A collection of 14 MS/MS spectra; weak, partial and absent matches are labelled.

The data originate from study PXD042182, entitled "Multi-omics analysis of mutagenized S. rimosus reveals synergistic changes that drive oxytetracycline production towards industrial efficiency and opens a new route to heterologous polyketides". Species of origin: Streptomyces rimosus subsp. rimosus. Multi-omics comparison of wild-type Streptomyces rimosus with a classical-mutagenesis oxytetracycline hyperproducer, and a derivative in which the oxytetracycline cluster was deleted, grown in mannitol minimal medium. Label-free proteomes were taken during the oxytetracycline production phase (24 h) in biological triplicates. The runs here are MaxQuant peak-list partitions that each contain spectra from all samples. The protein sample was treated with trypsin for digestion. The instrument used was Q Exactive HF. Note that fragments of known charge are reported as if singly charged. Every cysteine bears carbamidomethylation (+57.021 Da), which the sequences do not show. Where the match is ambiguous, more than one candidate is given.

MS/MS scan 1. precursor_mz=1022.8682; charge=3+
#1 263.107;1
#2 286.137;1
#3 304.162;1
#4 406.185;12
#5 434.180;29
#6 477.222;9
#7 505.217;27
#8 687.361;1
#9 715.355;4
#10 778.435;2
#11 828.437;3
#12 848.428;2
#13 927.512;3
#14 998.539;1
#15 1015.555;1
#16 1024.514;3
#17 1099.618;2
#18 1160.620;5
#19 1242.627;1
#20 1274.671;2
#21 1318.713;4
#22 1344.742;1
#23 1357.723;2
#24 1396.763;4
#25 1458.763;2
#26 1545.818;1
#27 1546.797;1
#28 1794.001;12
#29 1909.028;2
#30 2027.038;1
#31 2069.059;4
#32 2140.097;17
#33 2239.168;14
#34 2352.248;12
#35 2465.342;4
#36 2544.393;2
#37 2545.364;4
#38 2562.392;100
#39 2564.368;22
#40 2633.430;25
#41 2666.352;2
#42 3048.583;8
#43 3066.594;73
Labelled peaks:
304.162,y2
1015.555,y9
1396.763,y13
1794.001,y16
1909.028,y17
2069.059,y18
2140.097,y19
2239.168,y20
2352.248,y21
2465.342,y22
2562.392,y23
2633.430,y24
434.180,b4
505.217,b5
715.355,b7
828.437,b8
927.512,b9
998.539,b10
2544.393,y23-H2O
2545.364,y23-NH3
406.185,a4
477.222,a5
687.361,a7
3066.594,precursor
Hits: {"(-17.03)-QQGHAPLLVACDLQRPNAVNQLSVVAER": "fairly high"}
Protein: Signal recognition particle protein (ffh, A0ABY3YXF2)
Protein positions: 126-153
Species: Streptomyces rimosus
Neutral mass: 3065.583 Da

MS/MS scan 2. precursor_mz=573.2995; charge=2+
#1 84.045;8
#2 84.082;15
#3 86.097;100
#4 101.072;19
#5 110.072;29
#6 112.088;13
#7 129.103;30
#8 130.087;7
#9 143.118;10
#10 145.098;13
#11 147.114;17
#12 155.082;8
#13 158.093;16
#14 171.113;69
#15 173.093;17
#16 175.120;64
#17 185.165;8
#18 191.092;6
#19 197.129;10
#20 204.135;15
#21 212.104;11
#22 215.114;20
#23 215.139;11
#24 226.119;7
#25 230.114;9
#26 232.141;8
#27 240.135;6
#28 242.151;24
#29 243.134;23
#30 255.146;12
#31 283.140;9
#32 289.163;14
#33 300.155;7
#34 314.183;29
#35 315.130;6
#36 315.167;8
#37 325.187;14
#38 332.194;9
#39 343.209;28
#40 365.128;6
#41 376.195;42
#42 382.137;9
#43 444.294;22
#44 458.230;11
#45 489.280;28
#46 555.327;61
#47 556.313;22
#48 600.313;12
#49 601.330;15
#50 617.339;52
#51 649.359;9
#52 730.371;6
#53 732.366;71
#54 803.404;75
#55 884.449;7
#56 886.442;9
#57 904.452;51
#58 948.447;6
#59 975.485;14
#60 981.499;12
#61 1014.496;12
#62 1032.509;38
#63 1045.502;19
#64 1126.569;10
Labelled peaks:
175.120,y1
232.141,y2
289.163,y3
376.195,y4
489.280,y5
617.339,y6
732.366,y7
803.404,y8
904.452,y9
975.485,y10
1032.509,y11
171.113,b2
242.151,b3
158.093,y1-NH3
215.114,y2-NH3
600.313,y6-NH3
886.442,y9-H2O
1014.496,y11-H2O
325.187,b4-H2O
143.118,a2
145.098,internal AT-CO
155.082,internal AT-H2O
173.093,internal AT
212.104,internal GAT-H2O
230.114,internal GAT
315.130,internal ADQ
315.167,internal LSGG
84.045,immonium Q-NH3
86.097,immonium L/I
101.072,immonium Q
112.088,immonium R-NH3
Hits: {"LGATADQLSGGR": "high"}
Neutral mass: 1144.584 Da

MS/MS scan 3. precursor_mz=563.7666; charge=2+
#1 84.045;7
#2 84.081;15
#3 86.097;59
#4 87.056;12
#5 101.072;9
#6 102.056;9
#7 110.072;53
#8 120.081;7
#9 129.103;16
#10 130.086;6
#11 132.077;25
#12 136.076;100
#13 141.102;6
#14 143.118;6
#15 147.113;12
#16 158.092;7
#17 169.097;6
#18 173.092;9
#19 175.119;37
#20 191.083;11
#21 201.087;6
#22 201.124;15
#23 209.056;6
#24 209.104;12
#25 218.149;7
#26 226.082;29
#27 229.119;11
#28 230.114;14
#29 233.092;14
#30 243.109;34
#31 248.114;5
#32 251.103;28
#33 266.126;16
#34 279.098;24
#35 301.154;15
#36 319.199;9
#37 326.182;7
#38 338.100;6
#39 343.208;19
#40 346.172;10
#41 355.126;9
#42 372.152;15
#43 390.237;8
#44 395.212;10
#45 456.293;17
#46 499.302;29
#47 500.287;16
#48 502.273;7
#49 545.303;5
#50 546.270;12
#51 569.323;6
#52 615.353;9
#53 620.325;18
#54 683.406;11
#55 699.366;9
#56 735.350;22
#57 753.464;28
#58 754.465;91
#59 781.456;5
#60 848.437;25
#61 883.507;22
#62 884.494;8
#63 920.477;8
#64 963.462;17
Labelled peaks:
147.113,y1
218.149,y2
319.199,y3
390.237,y4
620.325,y6
735.350,y7
848.437,y8
963.462,y9
279.098,b2
129.103,y1-H2O
130.086,y1-NH3
201.124,y2-NH3
251.103,a2
84.045,immonium E-H2O
84.081,immonium K-NH3
86.097,immonium L/I
102.056,immonium E
136.076,immonium Y
Hits: {"YDLDTEATAK": "high"}
Protein: Coproporphyrin III ferrochelatase (hemH, A0ABY3YYA2)
Protein positions: 301-310
Species: Streptomyces rimosus
Neutral mass: 1125.519 Da

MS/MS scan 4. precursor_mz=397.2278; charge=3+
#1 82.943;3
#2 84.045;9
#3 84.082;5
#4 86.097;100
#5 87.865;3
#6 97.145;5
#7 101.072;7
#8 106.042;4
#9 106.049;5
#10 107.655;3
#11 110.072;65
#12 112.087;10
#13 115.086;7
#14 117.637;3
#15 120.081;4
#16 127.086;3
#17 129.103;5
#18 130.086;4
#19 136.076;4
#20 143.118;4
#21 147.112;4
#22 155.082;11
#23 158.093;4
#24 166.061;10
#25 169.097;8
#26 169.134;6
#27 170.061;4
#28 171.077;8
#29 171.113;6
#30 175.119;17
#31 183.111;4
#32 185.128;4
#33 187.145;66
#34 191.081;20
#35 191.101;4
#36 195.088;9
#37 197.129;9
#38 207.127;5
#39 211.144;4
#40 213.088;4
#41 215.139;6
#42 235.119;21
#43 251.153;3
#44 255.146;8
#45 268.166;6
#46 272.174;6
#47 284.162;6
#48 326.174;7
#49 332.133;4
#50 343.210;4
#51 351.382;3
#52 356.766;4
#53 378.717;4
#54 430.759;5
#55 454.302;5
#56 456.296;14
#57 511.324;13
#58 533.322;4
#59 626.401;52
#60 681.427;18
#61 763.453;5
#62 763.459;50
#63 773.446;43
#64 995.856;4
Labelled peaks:
175.119,y1
272.174,y2
343.210,y3
456.296,y4
626.401,y6
763.459,y7
430.759,y8(2+)
215.139,b2
158.093,y1-NH3
255.146,y2-NH3
197.129,b2-H2O
187.145,a2
143.118,internal GI-CO
169.097,internal AP
171.113,internal GI
185.128,internal LA
195.088,internal HG
213.088,internal DP
235.119,internal PH
326.174,internal LDP
86.097,immonium L/I
110.072,immonium H
112.087,immonium R-NH3
Hits: {"TLDPHGILAPR": "high"}
Protein: D-lactate dehydrogenase (cytochrome) (SRIMR7_04535, A0ABY3YUR1)
Protein positions: 536-546
Species: Streptomyces rimosus
Neutral mass: 1188.662 Da

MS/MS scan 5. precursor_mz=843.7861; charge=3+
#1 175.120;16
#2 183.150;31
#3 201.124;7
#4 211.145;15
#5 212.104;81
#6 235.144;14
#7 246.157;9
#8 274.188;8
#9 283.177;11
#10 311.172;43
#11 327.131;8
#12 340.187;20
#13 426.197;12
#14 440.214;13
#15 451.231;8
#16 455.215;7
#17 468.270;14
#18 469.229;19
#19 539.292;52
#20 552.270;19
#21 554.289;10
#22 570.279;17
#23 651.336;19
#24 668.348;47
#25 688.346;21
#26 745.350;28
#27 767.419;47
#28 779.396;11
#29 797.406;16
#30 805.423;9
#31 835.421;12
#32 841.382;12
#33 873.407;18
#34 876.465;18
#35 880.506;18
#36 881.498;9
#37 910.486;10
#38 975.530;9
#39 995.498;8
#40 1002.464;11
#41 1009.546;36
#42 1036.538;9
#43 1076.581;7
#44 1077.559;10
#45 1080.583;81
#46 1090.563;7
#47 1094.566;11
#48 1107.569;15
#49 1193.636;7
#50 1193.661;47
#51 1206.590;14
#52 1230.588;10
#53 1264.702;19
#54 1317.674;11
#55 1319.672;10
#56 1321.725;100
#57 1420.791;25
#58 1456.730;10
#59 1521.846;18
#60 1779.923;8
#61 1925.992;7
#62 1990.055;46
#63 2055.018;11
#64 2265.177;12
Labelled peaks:
175.120,y1
805.423,y7
876.465,y8
975.530,y9
1076.581,y10
995.498,b9
1094.566,b10
1193.636,b11
Hits: {"AADQRPLNEVVFLTVAEVATVMR": "fairly high"}
Protein: Helix-turn-helix domain protein (SRIMR7_21420, A0ABY3Z307)
Protein positions: 2-24
Species: Streptomyces rimosus
Neutral mass: 2528.336 Da
Likely also present: LDPNVPIEETVGAIAELVEAGHVR/3 at m/z 843.45, with y2 274.188, b4 440.214, y4 468.270, y6 668.348, y7 767.419, y8 880.506, y9 1009.546, y10 1080.583, y11 1193.661, y12 1264.702, y13 1321.725, y14 1420.791, y15 1521.846, y17 1779.923, b19 1990.055

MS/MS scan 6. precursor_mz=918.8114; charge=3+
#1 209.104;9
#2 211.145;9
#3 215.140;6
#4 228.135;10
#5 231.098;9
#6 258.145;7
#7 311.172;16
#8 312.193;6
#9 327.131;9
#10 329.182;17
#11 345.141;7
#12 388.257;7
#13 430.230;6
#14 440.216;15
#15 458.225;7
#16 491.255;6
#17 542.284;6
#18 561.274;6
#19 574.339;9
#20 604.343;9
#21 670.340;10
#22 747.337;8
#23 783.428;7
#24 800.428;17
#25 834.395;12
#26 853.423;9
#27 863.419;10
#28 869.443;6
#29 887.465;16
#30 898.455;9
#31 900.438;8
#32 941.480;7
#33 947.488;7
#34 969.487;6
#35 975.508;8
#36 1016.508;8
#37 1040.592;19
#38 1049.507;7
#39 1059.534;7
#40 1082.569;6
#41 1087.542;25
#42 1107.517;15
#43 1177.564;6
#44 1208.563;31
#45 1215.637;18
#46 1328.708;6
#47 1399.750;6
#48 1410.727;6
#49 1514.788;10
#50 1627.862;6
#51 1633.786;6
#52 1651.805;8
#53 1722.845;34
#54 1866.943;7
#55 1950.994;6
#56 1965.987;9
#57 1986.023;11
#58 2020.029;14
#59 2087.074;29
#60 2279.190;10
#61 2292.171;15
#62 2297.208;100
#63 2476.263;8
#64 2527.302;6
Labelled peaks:
388.257,y3
574.339,y4
800.428,y6
887.465,y7
1016.508,y8
1087.542,y9
1215.637,y10
1399.750,y12
1514.788,y13
1627.862,y14
1986.023,y17
2087.074,y18
2297.208,y20
2527.302,y22
228.135,b3
329.182,b4
458.225,b5
258.145,y2-NH3
2279.190,y20-H2O
311.172,b4-H2O
440.216,b5-H2O
969.487,b19-NH3(2+)
430.230,a5
211.145,internal PL
215.140,internal IT
231.098,internal TE
312.193,internal PLT
542.284,internal PLTTE
670.340,internal PLTTEQ
Hits: {"GGITEPLTTEQIDALKAESPEWLQK": "high"}
Protein: Uncharacterized protein (SRIMR7_33825, A0ABY3Z9Z1)
Protein positions: 89-113
Species: Streptomyces rimosus
Neutral mass: 2753.412 Da

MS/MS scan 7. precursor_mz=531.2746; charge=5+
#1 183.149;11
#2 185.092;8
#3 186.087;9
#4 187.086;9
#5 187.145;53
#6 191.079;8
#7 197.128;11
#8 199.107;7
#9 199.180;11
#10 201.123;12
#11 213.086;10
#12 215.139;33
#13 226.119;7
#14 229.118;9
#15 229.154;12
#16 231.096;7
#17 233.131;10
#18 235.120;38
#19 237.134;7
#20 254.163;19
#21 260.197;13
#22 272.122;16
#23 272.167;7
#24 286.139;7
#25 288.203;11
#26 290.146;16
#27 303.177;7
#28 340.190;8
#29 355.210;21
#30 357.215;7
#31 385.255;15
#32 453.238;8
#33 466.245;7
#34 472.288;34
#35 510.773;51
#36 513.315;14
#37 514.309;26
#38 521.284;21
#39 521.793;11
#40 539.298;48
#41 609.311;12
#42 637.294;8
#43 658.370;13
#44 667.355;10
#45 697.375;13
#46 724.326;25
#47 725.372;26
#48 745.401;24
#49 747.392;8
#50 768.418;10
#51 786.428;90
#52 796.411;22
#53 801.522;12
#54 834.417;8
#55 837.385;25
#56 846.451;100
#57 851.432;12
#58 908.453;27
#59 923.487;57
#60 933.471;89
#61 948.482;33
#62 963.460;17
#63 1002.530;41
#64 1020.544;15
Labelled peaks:
288.203,y2
385.255,y3
786.428,y7
923.487,y8
1020.544,y9
510.773,y9(2+)
254.163,b2
355.210,b3
539.298,b5
725.372,b6
796.411,b7
768.418,y7-H2O
453.238,y8-H2O(2+)
1002.530,y9-H2O
237.134,b2-NH3
521.284,b5-H2O
697.375,a6
286.139,internal TPS
Hits: {"RPTPSWALSGDHVLDPHGSAWPIR": "fairly high"}
Protein: Lipid II isoglutaminyl synthase (glutamine-hydrolyzing) subunit MurT (murT, A0ABY3ZEP3)
Protein positions: 224-247
Species: Streptomyces rimosus
Neutral mass: 2651.337 Da

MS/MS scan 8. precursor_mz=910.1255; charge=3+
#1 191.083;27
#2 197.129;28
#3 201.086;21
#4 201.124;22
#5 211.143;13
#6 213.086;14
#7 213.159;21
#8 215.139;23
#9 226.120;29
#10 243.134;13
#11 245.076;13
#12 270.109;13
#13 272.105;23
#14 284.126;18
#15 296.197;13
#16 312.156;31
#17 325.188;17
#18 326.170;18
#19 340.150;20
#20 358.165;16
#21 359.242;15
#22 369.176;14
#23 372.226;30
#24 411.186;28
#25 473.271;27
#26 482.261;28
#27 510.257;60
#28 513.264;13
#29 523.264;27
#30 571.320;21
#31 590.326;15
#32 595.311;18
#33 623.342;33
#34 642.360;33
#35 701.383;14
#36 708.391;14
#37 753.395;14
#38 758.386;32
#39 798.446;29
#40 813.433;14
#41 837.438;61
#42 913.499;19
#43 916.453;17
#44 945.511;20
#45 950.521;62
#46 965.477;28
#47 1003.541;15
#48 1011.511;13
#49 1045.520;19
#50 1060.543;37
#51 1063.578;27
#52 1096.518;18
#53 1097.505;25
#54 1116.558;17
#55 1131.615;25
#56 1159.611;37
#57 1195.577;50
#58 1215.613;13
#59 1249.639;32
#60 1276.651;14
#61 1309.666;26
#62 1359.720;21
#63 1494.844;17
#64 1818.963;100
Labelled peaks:
197.129,y3(2+)
595.311,y5
708.391,y6
837.438,y7
950.521,y8
215.139,b2
813.433,b7
1159.611,b10
325.188,b3-H2O
326.170,b3-NH3
1131.615,a10
Hits: {"LTQDELLAQFEEM(+15.99)TLIELSDFVK": "fairly high"}
Protein: Large ribosomal subunit protein bL12 (rplL, A0ABY3Z4W8)
Protein positions: 4-26
Species: Streptomyces rimosus
Neutral mass: 2727.355 Da

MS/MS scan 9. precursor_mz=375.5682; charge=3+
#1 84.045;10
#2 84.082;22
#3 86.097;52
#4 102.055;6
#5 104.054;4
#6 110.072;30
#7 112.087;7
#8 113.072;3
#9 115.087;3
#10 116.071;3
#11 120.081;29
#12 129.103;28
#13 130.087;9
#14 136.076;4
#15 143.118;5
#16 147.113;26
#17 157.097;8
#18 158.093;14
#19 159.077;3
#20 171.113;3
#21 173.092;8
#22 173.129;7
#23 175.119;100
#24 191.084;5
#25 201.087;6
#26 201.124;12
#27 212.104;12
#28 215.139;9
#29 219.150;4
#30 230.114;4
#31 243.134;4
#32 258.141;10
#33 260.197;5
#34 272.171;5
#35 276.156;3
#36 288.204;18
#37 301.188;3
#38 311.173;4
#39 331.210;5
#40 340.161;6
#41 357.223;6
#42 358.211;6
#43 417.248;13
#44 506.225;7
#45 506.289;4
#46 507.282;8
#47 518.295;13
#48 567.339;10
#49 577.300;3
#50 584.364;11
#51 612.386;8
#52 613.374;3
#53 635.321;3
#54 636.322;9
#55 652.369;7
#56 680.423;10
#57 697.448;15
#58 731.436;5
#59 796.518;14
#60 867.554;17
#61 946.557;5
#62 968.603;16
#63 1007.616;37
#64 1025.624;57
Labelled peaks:
175.119,y1
272.171,y2
584.364,y5
697.448,y6
796.518,y7
867.554,y8
968.603,y9
1025.624,y10
157.097,b2
158.093,y1-NH3
567.339,y5-NH3
680.423,y6-NH3
1007.616,y10-H2O
311.173,b4-H2O
129.103,a2
143.118,internal AV-CO
159.077,internal GT
171.113,internal AV
173.092,internal TA
212.104,internal GTA-H2O
230.114,internal GTA
86.097,immonium L/I
112.087,immonium R-NH3
Hits: {"VGTAVLGVRPR": "high"}
Protein: Pyridoxal phosphate homeostasis protein (SRIMR7_30645, A0ABY3ZDK8)
Protein positions: 231-241
Species: Streptomyces rimosus
Neutral mass: 1123.683 Da

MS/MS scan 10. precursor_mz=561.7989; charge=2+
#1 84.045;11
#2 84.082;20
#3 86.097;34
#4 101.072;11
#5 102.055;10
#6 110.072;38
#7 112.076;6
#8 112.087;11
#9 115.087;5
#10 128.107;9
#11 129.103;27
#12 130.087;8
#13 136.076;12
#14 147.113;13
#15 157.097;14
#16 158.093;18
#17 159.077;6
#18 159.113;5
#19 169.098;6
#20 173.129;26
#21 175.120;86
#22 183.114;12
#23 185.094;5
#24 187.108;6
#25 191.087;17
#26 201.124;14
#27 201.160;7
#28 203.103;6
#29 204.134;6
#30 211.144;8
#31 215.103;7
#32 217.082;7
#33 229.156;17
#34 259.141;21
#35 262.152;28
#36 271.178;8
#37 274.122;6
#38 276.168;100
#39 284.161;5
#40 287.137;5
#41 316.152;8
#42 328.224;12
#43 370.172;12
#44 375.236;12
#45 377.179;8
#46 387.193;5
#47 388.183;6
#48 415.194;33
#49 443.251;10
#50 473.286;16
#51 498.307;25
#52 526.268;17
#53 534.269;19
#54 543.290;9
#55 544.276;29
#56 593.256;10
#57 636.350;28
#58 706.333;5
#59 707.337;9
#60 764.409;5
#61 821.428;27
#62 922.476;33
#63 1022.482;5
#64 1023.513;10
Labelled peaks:
175.120,y1
473.286,y4
636.350,y5
764.409,y6
821.428,y7
922.476,y8
1023.513,y9
201.124,b2
707.337,b7
158.093,y1-NH3
271.178,y2-NH3
183.114,b2-H2O
284.161,b3-H2O
173.129,a2
287.137,internal TGQ
388.183,internal TTGQ
84.045,immonium Q-NH3
86.097,immonium L/I
101.072,immonium Q
112.087,immonium R-NH3
136.076,immonium Y
Hits: {"VTTGQYGQLR": "high"}
Protein: FAD-dependent oxidoreductase LodB (lodB, A0ABY3YV40)
Protein positions: 283-292
Species: Streptomyces rimosus
Neutral mass: 1121.583 Da

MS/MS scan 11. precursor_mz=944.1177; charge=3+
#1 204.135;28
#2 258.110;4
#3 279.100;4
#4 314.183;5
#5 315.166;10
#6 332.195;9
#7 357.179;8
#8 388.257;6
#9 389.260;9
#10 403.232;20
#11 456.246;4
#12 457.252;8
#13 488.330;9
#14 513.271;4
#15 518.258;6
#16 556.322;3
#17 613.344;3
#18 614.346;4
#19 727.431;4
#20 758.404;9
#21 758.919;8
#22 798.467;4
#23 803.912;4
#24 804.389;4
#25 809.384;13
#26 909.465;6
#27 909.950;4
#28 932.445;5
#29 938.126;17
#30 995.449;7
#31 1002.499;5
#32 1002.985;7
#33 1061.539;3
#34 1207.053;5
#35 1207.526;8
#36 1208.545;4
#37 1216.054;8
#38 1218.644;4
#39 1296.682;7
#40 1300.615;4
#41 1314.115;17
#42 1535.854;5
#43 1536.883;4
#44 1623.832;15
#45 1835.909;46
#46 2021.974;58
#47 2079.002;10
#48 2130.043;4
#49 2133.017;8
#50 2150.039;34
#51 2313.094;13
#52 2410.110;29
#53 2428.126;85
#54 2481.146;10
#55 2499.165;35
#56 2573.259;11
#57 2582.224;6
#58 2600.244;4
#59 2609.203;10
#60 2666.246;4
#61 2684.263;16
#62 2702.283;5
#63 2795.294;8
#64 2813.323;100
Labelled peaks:
204.135,y2
332.195,y3
403.232,y4
518.258,y5
809.384,y8
995.449,y10
1207.526,y12
2130.043,y20
2573.259,y24
2702.283,y25
258.110,b2
1623.832,b14
1835.909,b16
2021.974,b18
2079.002,b19
2150.039,b20
2313.094,b21
2428.126,b22
2499.165,b23
1314.115,b24(2+)
2684.263,b25
314.183,y3-H2O
315.166,y3-NH3
803.912,b14-NH3(2+)
909.950,b16-NH3(2+)
1002.985,b18-NH3(2+)
2133.017,b20-NH3
2410.110,b22-H2O
2481.146,b23-H2O
2609.203,b24-H2O
2666.246,b25-H2O
938.126,precursor-H2O(3+)
279.100,internal YD
Hits: {"QEEGTRPARPLPYQPDADGAYDAQGK": "high"}
Protein: phospholipase C (plcN2, A0ABY3YY99)
Protein positions: 519-544
Species: Streptomyces rimosus
Neutral mass: 2829.331 Da

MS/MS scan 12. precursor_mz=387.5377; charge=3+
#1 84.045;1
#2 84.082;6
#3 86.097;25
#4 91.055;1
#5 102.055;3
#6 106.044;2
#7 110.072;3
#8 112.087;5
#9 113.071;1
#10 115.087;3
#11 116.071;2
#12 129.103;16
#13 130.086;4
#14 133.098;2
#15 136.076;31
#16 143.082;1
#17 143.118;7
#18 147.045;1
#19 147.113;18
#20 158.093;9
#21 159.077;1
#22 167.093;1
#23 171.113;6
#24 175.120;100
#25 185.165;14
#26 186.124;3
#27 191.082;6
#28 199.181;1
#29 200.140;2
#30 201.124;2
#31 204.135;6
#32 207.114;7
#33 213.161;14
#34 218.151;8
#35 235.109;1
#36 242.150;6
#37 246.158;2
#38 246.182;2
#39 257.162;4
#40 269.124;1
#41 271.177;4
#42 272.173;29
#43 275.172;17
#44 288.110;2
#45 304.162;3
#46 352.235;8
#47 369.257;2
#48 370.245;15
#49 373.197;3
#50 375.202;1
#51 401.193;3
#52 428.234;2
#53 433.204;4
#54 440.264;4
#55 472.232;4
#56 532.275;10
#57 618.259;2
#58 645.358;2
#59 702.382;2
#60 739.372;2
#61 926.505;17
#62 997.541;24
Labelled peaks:
175.120,y1
246.158,y2
440.264,y4
428.234,y7(2+)
926.505,y8
997.541,y9
235.109,b2
158.093,y1-NH3
739.372,y6-NH3
401.193,b7-NH3(2+)
207.114,a2
115.087,internal AA-CO
143.082,internal AA
143.118,internal AV-CO
171.113,internal AV
242.150,internal AAV
112.087,immonium R-NH3
136.076,immonium Y
Hits: {"YAAVCRPPAR": "high"}
Protein: D-aminopeptidase (dppA1, A0ABY3YVA2)
Protein positions: 183-192
Species: Streptomyces rimosus
Neutral mass: 1159.591 Da

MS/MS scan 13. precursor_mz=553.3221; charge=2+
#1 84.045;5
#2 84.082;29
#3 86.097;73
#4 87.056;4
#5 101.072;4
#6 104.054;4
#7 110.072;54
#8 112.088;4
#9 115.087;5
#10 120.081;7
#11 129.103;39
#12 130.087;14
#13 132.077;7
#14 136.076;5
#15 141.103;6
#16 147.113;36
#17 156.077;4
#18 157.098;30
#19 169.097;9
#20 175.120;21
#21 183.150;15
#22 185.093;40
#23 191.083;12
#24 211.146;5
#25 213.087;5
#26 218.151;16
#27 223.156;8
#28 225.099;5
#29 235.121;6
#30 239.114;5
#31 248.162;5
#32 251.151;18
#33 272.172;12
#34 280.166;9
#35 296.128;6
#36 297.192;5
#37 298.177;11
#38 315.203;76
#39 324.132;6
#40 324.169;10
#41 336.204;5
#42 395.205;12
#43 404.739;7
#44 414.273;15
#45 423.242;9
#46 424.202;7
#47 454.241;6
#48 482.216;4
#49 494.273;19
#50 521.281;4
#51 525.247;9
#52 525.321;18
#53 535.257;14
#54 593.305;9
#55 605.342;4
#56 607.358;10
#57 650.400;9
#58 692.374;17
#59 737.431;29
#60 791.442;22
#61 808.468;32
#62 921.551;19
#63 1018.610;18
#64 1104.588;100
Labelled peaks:
147.113,y1
218.151,y2
315.203,y3
414.273,y4
650.400,y6
737.431,y7
808.468,y8
404.739,y8(2+)
921.551,y9
1018.610,y10
185.093,b2
298.177,b3
593.305,b6
692.374,b7
791.442,b8
129.103,y1-H2O
130.087,y1-NH3
297.192,y3-H2O
280.166,b3-H2O
157.098,a2
141.103,internal PA-CO
169.097,internal PA
183.150,internal PI-CO
211.146,internal PI
225.099,internal SH
324.169,internal SHV
336.204,internal HVV
395.205,internal ASHV
605.342,internal PIASHV
84.082,immonium K-NH3
86.097,immonium L/I
110.072,immonium H
Hits: {"SPIASHVVPAK": "high"}
Protein: ATP-dependent DNA helicase RecG (recG, A0ABY3YYQ1)
Protein positions: 468-478
Species: Streptomyces rimosus
Neutral mass: 1104.630 Da

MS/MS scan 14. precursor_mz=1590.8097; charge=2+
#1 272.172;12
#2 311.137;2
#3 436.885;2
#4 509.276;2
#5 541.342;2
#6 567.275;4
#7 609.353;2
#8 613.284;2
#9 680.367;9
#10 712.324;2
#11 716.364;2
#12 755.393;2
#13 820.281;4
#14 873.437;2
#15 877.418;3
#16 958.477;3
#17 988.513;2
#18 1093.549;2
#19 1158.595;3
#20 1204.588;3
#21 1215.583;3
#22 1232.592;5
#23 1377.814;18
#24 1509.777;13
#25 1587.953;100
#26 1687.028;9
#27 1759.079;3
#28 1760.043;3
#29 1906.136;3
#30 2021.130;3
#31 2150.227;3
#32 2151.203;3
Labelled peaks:
272.172,y2
541.342,y5
1377.814,y13
1587.953,y15
1687.028,y16
820.281,b9
Hits: {"MADGGDSADLVEDFAVPLPIEVIGDLLGVPR": "low"}
Neutral mass: 3179.605 Da